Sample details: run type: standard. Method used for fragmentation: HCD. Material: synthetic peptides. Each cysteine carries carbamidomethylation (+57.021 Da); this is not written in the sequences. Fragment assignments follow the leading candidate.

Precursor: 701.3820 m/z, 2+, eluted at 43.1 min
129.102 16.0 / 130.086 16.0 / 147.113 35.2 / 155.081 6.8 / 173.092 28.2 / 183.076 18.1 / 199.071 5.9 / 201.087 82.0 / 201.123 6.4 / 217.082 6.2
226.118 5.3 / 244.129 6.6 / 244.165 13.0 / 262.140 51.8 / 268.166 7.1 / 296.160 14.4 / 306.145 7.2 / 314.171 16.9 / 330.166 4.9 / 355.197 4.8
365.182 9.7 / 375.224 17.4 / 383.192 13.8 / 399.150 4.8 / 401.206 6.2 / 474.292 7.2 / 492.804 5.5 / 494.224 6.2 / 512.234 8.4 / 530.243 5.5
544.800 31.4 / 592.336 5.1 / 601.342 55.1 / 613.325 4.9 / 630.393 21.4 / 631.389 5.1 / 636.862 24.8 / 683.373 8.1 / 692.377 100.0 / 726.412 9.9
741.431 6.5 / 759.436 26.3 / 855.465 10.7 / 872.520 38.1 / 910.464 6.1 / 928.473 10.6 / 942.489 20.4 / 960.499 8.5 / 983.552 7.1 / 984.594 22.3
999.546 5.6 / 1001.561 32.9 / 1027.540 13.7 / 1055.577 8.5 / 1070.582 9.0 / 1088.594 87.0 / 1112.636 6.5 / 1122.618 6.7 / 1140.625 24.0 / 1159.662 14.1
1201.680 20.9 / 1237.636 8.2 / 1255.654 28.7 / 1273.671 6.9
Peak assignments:
- 147.113: y1+ +K
- 262.140: y2+ +D
- 375.224: y3+ +L
- 474.292: y4+ +V
- 630.393: y5+ +R
- 759.436: y6+ +E
- 872.520: y7+ +L
- 1001.561: y8+ +E
- 1088.594: y9+ +S
- 544.800: y9++
- 1201.680: y10+ +L
- 601.342: y10++
- 636.862: y11++ +A
- 201.087: b2+ +EA
- 314.171: b3+ +L
- 401.206: b4+ +S
- 530.243: b5+ +E
- 928.473: b8+ +LER
- 1027.540: b9+ +V
- 1140.625: b10+ +L
- 1255.654: b11+ +D
- 129.102: y1-H2O+
- 130.086: y1-NH3+
- 244.129: y2-H2O+
- 741.431: y6-H2O+
- 983.552: y8-H2O+
- 1070.582: y9-H2O+
- 592.336: y10-H2O++
- 183.076: b2-H2O+
- 296.160: b3-H2O+
- 383.192: b4-H2O+
- 512.234: b5-H2O+
- 910.464: b8-H2O+
- 1122.618: b10-H2O+
- 1237.636: b11-H2O+
- 173.092: a2+
- 999.546: a9+
- 1112.636: a10+
- 692.377: precursor-H2O++
- 199.071: int. SE-H2O
- 201.123: int. LS
- 217.082: int. SE
- 330.166: int. LSE
Proposed sequence: EALSELERVLDK, 99%
Modifications: none
Elemental formula: C60H104N16O22
Observed mass: 1400.749 Da